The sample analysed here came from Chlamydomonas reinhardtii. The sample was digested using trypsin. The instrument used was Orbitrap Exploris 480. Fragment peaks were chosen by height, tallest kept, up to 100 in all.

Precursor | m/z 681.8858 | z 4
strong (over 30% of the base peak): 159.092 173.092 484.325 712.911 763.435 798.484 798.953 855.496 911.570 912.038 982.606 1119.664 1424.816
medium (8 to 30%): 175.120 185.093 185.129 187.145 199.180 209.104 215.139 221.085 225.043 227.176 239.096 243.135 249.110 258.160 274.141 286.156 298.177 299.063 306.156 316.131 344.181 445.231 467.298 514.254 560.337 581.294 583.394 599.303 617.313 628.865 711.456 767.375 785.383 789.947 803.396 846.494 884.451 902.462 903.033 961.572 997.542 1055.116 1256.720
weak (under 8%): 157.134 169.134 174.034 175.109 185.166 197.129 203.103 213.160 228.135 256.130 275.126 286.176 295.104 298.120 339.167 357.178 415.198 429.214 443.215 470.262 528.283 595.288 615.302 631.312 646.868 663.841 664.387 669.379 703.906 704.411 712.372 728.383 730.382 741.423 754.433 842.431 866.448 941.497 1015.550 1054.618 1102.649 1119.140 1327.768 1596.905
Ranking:
1. TATTLEWVLLATPAHHALSQVPVLR 99%
PTMs: none
Precursor error: +0.7 ppm
Cleavages seen: 20 of 24
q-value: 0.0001
Protein match: Cytochrome c oxidase subunit 1 (COX1, P08681)
Residues: 476-500
Organism: Chlamydomonas reinhardtii
Measured neutral mass: 2723.514 Da
Matched peaks:
- 157.134: internal-LA-CO
- 159.092: Imm-W
- 169.134: internal-VP-CO
- 173.092: b2+
- 175.109: internal-TT-CO
- 175.120: y1+
- 185.093: internal-TT-H2O
- 185.129: internal-LA
- 185.166: internal-VL-CO
- 187.145: internal-TL-CO
- 197.129: internal-VP
- 199.180: internal-LL-CO
- 203.103: internal-TT
- 209.104: internal-AH
- 213.160: internal-VL
- 215.139: internal-TL
- 227.176: internal-LL
- 228.135: internal-QV
- 243.135: internal-LE
- 256.130: b3-H2O+
- 258.160: internal-WV-CO
- 274.141: b3+
- 275.126: internal-HH
- 286.156: internal-WV
- 286.176: internal-LAT
- 298.120: internal-EW-H2O
- 306.156: internal-PAH
- 316.131: internal-EW
- 344.181: internal-TLE
- 357.178: b4-H2O+
- 415.198: internal-EWV
- 429.214: internal-LEW
- 443.215: internal-PAHH
- 445.231: internal-TTLE
- 467.298: y4-NH3+
- 470.262: b5-H2O+
- 484.325: y4+
- 514.254: internal-PAHHA
- 528.283: internal-LEWV
- 560.337: y10++
- 583.394: y5+
- 599.303: b6-H2O+
- 617.313: b6+
- 628.865: y11++
- 664.387: y12++
- 703.906: y13-H2O++
- 704.411: y13-H2O++ isotope
- 711.456: y6+
- 712.911: y13++
- 754.433: y14-H2O++
- 763.435: y14++
- 785.383: b7-H2O+
- 789.947: y15-H2O++
- 798.484: y7+
- 798.953: y15++
- 803.396: b7+
- 846.494: y16-H2O++
- 855.496: y16++
- 884.451: b8-H2O+
- 902.462: b8+
- 903.033: y17-H2O++
- 911.570: y8+
- 912.038: y17++
- 961.572: y18++
- 982.606: y9+
- 997.542: b9-H2O+
- 1015.550: b9+
- 1054.618: y19++
- 1055.116: y19++ isotope
- 1102.649: y10-NH3+
- 1119.140: y20++
- 1119.664: y10+
- 1256.720: y11+
- 1327.768: y12+
- 1424.816: y13+
- 1596.905: y15+